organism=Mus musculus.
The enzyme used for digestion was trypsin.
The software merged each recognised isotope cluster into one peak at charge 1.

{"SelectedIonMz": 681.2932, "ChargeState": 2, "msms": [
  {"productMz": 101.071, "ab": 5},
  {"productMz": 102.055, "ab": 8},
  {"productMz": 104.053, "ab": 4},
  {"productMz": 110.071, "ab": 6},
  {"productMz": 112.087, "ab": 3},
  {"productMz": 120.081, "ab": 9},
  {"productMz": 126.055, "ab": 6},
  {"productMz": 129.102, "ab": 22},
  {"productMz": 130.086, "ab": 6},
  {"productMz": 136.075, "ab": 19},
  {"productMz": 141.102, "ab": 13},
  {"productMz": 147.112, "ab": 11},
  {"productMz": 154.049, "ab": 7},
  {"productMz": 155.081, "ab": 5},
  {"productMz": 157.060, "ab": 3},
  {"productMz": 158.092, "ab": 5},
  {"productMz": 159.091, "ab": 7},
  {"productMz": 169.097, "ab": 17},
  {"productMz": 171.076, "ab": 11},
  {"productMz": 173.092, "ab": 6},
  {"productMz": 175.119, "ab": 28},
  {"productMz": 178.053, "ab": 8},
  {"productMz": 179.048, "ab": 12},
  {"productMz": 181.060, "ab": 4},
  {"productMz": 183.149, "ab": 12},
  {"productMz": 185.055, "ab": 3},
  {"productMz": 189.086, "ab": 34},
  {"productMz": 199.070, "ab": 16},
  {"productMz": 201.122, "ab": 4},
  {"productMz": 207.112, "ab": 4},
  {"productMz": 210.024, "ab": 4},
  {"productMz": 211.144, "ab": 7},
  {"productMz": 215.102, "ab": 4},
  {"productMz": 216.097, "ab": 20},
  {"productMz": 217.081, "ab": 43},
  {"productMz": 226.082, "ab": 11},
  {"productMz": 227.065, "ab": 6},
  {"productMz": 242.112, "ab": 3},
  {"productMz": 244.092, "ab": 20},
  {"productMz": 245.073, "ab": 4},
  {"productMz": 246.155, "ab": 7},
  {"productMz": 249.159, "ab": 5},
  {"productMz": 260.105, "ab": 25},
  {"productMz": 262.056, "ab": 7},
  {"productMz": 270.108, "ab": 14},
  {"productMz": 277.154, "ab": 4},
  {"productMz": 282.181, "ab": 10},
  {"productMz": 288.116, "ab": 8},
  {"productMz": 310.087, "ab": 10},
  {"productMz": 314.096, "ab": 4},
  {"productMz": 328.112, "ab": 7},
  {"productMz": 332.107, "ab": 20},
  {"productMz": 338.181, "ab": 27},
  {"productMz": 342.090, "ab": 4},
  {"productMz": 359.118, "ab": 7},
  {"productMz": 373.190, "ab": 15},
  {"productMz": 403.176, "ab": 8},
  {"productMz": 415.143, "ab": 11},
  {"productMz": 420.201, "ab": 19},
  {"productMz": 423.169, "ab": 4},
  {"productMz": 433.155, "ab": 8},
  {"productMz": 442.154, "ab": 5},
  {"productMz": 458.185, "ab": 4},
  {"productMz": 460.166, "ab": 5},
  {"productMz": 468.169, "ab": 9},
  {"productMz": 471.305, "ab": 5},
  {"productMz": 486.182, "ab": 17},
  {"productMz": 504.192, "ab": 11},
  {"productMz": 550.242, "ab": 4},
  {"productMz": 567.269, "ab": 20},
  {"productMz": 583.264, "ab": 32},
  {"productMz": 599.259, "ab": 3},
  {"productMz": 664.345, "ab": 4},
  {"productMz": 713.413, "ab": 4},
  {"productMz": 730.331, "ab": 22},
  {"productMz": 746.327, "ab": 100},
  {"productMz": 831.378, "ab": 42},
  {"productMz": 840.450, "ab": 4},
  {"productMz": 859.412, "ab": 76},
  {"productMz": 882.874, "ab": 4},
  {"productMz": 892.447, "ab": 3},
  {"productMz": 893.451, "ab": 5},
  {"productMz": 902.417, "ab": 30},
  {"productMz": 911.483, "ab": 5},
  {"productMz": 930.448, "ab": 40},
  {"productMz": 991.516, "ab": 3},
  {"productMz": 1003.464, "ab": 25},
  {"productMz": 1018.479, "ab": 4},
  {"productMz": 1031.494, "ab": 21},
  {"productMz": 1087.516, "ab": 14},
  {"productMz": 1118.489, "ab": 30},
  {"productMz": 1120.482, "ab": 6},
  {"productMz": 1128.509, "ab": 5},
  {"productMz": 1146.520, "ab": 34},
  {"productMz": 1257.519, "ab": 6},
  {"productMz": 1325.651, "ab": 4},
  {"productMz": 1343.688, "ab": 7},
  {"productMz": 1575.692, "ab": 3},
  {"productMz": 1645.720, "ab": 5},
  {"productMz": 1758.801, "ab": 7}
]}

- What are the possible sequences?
  * NEDTATYFC(+71.04)AR - 0.90

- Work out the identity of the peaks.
  immonium E 102.06, immonium R-NH3 112.09, immonium F 120.08, immonium Y 136.08, y1-NH3 158.09, y1 175.12, a2 216.10, b2-H2O 226.08, b2-NH3 227.07, b2 244.09, y2 246.16, int DTA-H2O 270.11, int DTA 288.12, b3-NH3 342.09, b3 359.12, y3-NH3 403.18, y3 420.20, b4-H2O 442.15, b4 460.17, y4-NH3 550.24, y4 567.27, y5 730.33, y6 831.38, y7 902.42, y8 1003.46, y9 1118.49

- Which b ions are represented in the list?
  b2, b3 and b4.